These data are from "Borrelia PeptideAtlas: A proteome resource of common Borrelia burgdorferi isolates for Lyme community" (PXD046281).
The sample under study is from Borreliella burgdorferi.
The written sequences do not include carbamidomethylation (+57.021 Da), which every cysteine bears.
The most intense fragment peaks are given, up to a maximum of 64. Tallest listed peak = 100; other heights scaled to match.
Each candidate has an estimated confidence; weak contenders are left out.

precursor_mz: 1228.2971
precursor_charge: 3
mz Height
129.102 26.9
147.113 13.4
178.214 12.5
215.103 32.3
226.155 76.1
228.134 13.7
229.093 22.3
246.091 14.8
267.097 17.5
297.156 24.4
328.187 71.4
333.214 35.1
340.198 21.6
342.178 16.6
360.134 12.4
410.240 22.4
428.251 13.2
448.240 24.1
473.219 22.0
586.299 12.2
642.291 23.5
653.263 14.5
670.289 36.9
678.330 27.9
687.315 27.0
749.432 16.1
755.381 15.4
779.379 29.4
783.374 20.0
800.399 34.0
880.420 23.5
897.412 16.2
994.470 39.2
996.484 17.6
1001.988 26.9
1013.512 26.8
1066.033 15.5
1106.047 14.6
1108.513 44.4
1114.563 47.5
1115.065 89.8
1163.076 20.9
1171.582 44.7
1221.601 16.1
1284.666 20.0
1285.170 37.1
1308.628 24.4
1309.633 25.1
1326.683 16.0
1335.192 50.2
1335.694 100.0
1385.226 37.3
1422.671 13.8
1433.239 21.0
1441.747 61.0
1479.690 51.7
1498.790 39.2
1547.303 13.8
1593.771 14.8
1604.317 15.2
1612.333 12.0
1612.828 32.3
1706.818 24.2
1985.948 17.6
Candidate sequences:
1) VDLMNNINVTIINPKPAQNLGNSLNNTTTEDSVK isolated at M+1 (good)
Modified residues: none | Calculated mass: 3680.8680 Da | Bonds covered: 23 of 33 | Observed mass: 3681.869 Da (M+1 peak)
Peak assignments: 147.113 [y1]; 333.214 [y3]; 448.240 [y4]; 678.330 [y6]; 779.379 [y7]; 880.420 [y8]; 994.470 [y9]; 1108.513 [y10]; 1221.601 [y11]; 1308.628 [y12]; 1422.671 [y13]; 1479.690 [y14]; 1706.818 [y16]; 1001.988 [y19++]; 1066.033 [y20++]; 1171.582 [y22++]; 1284.666 [y24++]; 1335.192 [y25++]; 1441.747 [y27++]; 1612.333 [y30++]; 215.103 [b2]; 328.187 [b3]; 687.315 [b6]; 800.399 [b7]; 1013.512 [b9]; 1114.563 [b10]; 129.102 [y1-H2O]; 1985.948 [y19-NH3]; 1106.047 [y21-NH3++]; 1163.076 [y22-NH3++]; 1326.683 [y25-NH3++]; 1433.239 [y27-NH3++]; 670.289 [b6-NH3]; 783.374 [b7-NH3]; 897.412 [b8-NH3]; 996.484 [b9-NH3]; 226.155 [internal PK]; 228.134 [internal NI]; 229.093 [internal NN]; 246.091 [internal MN]; 297.156 [internal PAQ]; 340.198 [internal NPK]; 342.178 [internal NNI]; 360.134 [internal MNN]; 428.251 [internal INVT]; 473.219 [internal LMNN]; 1285.170 [y24++ iso1]; 1309.633 [y12 iso1]; 1335.694 [y25++ iso1]; 1612.828 [y30++ iso1]